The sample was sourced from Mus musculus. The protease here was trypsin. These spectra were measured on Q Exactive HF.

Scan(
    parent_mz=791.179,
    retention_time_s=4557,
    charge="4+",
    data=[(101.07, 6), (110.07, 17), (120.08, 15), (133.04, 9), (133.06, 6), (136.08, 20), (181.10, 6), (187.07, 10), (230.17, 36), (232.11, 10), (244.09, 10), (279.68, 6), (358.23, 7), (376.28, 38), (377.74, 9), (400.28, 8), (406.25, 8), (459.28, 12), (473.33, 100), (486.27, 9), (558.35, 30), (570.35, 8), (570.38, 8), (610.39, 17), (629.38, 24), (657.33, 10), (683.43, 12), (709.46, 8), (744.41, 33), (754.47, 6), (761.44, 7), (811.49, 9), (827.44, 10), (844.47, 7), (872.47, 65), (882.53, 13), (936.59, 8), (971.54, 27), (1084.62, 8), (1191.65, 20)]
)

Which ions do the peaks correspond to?
| m/z | ion |
|---|---|
| 101.07 | Imm-Q |
| 110.07 | Imm-H |
| 120.08 | Imm-F |
| 133.04 | Imm-C(cam) |
| 136.08 | Imm-Y |
| 187.07 | AD internal |
| 230.17 | whole tag |
| 244.09 | DQ internal |
| 358.23 | b_1 |
| 376.28 | y_1 |
| 459.28 | b_2 |
| 473.33 | y_2 |
| 558.35 | b_3 |
| 610.39 | y_3 |
| 629.38 | b_4 |
| 709.46 | y_4 |
| 744.41 | b_5 |
| 827.44 | y_13-18(2+) |
| 844.47 | a_6 |
| 872.47 | b_6 |
| 936.59 | y_7 |
| 971.54 | b_7 |
| 1084.62 | b_8 |

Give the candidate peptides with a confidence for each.
- [+229.1629]-QTVADQVLVGSYC[+57.0215]VFSNQGGLVHPK[+229.1629] | 99%

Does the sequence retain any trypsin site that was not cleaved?
None were missed.

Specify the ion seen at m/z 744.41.
You are looking at b_5 at m/z 744.41, which corresponds to the first 5 residues (QTVAD), charge 1+.

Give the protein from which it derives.
Eukaryotic translation initiation factor 6 (Eif6, O55135), residues 140 to 164.